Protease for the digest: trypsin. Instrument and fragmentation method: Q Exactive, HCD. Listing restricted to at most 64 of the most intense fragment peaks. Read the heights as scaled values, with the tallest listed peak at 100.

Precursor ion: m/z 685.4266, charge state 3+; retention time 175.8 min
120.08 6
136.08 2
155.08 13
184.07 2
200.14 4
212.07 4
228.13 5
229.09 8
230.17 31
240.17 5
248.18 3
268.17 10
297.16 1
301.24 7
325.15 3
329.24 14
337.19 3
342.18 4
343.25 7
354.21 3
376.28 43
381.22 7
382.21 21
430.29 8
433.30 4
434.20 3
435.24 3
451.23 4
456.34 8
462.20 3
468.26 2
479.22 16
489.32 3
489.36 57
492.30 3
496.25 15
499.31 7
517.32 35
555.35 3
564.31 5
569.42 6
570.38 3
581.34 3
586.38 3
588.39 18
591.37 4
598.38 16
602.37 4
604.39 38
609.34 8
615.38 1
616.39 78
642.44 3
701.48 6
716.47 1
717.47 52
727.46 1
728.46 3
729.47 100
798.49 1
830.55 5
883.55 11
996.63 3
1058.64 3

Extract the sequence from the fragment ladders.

The precursor, m/z 685.4266 with charge state 3+, has neutral mass 2053.258 Da.

y series read C-terminus first; origin at water plus a proton (19.018):
y1 376.28: +357.26 = K(+229.16)
y2 489.36: +113.08 = L/I
y3 604.39: +115.03 = D
y4 717.47: +113.08 = L/I
y5 830.55: +113.08 = L/I
y7 1058.64: +228.09 = maybe M + P, or N + N; order not shown
Taking the last y ion from MH+ leaves 995.63 = a gap, not read here

b ions in order from the N-terminus, measured from a proton (1.007):
b1 329.24: +328.23 = V with the terminal +229.16
b2 430.29: +101.05 = T
b3 517.32: +87.03 = S
b4 616.39: +99.07 = V
b5 729.47: +113.08 = L/I
b7 883.55: +154.08 = maybe G + P; order not shown
b8 996.63: +113.08 = L/I

Together the steps give (+229.16)-VTSVL[gap 154.08]L[gap 228.09]LLDLK(+229.16), with each open stretch written as its mass. Leu and Ile weigh the same, so both are written L.

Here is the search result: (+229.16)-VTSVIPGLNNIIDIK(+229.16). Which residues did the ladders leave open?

Gap 154.08 -> PG (154.074)
Gap 228.09 -> NN (228.086)
The peptide's calculated mass is 2053.255 Da.

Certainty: secure, 99%
Explained peaks: 376.28: y(1) +K(+229.16), 489.36: y(2) +I, 604.39: y(3) +D, 717.47: y(4) +I, 830.55: y(5) +I, 1058.64: y(7) +NN, 329.24: b(1) +(+229.16)-V, 430.29: b(2) +T, 517.32: b(3) +S, 616.39: b(4) +V, 729.47: b(5) +I, 883.55: b(7) +PG, 996.63: b(8) +L, 586.38: y(3)-H2O, 499.31: b(3)-H2O, 598.38: b(4)-H2O, 301.24: a(1), 489.32: a(3), 588.39: a(4), 701.48: a(5), 155.08: int. PG, 200.14: int. LN-CO, 228.13: int. LN, 229.09: int. NN, 268.17: int. IPG, 342.18: int. LNN, 382.21: int. PGLN, 496.25: int. PGLNN, 609.34: int. PGLNNI, 230.17: cleaved tag